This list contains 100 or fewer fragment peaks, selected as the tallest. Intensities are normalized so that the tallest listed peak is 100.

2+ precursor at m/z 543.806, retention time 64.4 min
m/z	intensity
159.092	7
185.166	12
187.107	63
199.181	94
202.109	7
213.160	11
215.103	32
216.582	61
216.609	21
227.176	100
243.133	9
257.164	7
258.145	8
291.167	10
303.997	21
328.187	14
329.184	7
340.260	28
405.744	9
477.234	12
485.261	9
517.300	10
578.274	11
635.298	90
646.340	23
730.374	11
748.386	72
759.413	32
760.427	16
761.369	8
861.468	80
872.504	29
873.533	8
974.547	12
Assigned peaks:
| m/z | ion |
|---|---|
| 187.107 | a2 |
| 215.103 | b2 |
| 258.145 | y2-17 |
| 328.187 | b3 |
| 485.261 | int. LLEE |
| 517.300 | y4 |
| 646.340 | y5 |
| 759.413 | y6 |
| 872.504 | y7 |
Best candidate: DVLLEEIQK
ID confidence: 99%
Molecular formula: C48H83N11O17
Cleavages seen: 4 of 8
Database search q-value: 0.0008
Protein: Guanylate kinase (guk1a, A0A2R8RJH6)
Protein positions: 195-203
Observed mass: 1085.597 Da
Residues whose order the peaks leave open: D1-V2, E6-K9

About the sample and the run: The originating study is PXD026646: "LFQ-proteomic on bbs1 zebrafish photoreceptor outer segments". Species: Danio rerio. Sample conditions: material: photoreceptor outer segments (retina); genotype: bbs1 knockout; time: adult, 5 months; extract: sucrose gradient enriched outer segments. Proteins were digested with trypsin. Spectra were acquired by HCD fragmentation; the instrument was Q Exactive HF.